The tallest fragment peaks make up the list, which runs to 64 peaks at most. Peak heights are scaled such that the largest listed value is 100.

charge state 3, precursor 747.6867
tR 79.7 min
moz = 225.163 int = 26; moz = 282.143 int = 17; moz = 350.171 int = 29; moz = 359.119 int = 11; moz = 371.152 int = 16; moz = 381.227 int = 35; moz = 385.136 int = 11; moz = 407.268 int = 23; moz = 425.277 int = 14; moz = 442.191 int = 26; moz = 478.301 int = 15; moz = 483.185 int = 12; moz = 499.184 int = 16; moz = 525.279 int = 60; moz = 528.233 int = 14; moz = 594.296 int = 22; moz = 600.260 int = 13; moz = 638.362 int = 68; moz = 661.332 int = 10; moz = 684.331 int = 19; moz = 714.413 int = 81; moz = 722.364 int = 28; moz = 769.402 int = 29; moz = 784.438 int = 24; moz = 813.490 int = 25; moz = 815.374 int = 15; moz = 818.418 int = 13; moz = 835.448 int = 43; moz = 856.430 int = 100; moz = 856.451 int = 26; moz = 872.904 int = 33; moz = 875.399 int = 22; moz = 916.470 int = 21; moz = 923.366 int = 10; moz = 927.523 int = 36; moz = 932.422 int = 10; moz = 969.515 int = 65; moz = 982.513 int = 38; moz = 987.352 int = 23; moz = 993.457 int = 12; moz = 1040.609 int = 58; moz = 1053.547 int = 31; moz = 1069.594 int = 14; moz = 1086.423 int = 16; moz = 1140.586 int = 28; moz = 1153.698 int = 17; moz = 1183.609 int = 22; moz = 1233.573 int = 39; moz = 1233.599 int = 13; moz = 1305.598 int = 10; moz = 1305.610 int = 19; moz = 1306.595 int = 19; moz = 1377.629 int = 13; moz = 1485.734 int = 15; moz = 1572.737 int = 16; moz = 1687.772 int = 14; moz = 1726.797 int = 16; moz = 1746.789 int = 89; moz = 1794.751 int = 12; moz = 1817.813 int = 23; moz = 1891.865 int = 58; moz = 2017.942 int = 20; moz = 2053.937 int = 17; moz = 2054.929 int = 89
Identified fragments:
856.430 → y8
2054.929 → y18
638.362 → y6
969.515 → y9
525.279 → y5
1891.865 → y17
381.227 → y3
872.904 → y16++
350.171 → b3
769.402 → y7
1183.609 → y11
1572.737 → y14
1726.797 → y16-H2O
1485.734 → y13
1687.772 → y15
483.185 → int. YFGD
Shortlist:
1. SVYFGDSC[+71.0371]QDVLSMLGSPHK, probability 99%
Chemical formula: C97H149N25O32S2
Explained intensity: 37%
Bonds covered: 13 of 19
From protein: Phagosome assembly factor 1 (PHAF1, Q9BSU1)
Position in protein: 238-257
Organism: Homo sapiens
Order not shown by the fragments: S1-V2, C8-Q9, D10-V11, G16-S17, P18-K20

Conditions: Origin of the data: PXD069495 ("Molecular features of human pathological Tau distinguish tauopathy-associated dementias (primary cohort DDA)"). Sample: Homo sapiens. The sample: material: cerebral cortex; clinical group: chronic traumatic encephalopathy; extract: sarkosyl-insoluble fraction. Enzyme used for proteolysis: trypsin. Spectrometer: timsTOF Pro.